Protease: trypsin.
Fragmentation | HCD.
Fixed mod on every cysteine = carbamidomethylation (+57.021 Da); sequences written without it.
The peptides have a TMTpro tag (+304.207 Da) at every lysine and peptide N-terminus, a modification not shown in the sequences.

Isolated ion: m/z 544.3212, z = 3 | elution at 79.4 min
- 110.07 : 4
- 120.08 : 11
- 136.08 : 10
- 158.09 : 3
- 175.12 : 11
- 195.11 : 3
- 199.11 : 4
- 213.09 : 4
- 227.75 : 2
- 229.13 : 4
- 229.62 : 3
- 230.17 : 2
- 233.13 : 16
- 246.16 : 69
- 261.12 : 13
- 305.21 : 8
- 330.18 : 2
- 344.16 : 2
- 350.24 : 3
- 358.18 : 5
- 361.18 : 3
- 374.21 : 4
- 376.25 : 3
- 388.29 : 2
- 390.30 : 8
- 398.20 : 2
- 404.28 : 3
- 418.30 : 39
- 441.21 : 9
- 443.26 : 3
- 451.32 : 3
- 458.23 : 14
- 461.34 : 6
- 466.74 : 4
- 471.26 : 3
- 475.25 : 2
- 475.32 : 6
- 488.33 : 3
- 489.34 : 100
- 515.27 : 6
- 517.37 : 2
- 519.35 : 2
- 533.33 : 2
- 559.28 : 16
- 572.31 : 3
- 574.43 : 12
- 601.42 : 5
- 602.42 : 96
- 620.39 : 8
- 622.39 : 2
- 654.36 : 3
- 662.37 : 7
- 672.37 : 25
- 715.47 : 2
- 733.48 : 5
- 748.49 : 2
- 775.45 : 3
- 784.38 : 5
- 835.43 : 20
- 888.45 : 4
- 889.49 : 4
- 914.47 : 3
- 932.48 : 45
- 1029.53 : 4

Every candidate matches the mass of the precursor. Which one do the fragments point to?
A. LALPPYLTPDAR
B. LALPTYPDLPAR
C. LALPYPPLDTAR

It's A: LALPPYLTPDAR. Ion matches (b and y): 15 for A, 9 for B and 10 for C.

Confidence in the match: 99%
Labelled peaks: [(136.08, "imm(Y)"), (158.09, "y1-NH3"), (175.12, "y1"), (195.11, "PP internal"), (199.11, "TP internal"), (213.09, "PD internal"), (229.13, "y2-NH3"), (229.62, "y4++"), (233.13, "PY-CO internal"), (246.16, "y2"), (261.12, "PY internal"), (305.21, "tag ion"), (344.16, "y3-NH3"), (358.18, "PPY internal"), (361.18, "y3"), (374.21, "PYL internal"), (390.30, "a1"), (418.30, "b1"), (441.21, "y4-NH3"), (458.23, "y4"), (461.34, "a2"), (466.74, "y8++"), (471.26, "LPPY internal"), (475.25, "PYLT internal"), (489.34, "b2"), (515.27, "y9++"), (559.28, "y5"), (572.31, "PPYLT internal"), (574.43, "a3"), (602.42, "b3"), (654.36, "y6-H2O"), (672.37, "y6"), (835.43, "y7"), (914.47, "y8-H2O"), (932.48, "y8"), (1029.53, "y9")]